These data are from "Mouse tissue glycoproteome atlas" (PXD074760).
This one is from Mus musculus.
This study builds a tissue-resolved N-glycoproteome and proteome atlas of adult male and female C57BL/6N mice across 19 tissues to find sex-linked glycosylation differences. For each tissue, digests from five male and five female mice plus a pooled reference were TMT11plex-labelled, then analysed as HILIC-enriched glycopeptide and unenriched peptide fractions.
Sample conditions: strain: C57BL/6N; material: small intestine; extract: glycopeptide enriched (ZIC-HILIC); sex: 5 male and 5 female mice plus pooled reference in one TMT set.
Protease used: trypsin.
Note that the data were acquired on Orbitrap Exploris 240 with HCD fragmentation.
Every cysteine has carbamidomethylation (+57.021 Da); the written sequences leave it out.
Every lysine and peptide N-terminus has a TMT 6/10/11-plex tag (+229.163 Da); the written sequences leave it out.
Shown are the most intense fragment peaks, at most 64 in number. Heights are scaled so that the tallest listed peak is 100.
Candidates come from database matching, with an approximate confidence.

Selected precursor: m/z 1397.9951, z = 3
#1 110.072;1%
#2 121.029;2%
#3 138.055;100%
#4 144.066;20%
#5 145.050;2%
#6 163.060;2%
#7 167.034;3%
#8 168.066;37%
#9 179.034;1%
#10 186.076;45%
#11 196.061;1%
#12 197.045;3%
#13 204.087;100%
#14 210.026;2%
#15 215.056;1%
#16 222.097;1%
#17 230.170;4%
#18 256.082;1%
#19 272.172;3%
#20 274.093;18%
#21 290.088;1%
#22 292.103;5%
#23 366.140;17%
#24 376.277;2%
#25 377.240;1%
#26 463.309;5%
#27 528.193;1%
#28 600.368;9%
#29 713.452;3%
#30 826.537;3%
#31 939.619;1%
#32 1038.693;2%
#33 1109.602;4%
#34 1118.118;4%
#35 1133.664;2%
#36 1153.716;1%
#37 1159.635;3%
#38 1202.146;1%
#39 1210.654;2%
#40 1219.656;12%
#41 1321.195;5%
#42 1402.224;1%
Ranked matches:
1) FTCNQTTDVIIIHSK with an N-glycan of about 1956 Da, composition not settled, taking the precursor as the M+1 isotope peak [probable]
Neutral mass: 4190.963 Da
What each peak is: 110.072 -> imm. H, 138.055 -> oxonium HexNAc fragment, 144.066 -> oxonium HexNAc fragment, 168.066 -> oxonium HexNAc-2H2O, 186.076 -> oxonium HexNAc-H2O, 204.087 -> oxonium HexNAc, 230.170 -> whole tag, 366.140 -> oxonium HexHexNAc, 376.277 -> y1+, 377.240 -> b1+, 463.309 -> y2+, 528.193 -> oxonium Hex2HexNAc, 600.368 -> y3+, 713.452 -> y4+, 826.537 -> y5+, 939.619 -> y6+, 1038.693 -> y7+, 1118.118 -> Y0++, 1153.716 -> y8+, 1219.656 -> Y1++, 1321.195 -> Y2++, 1402.224 -> Y3++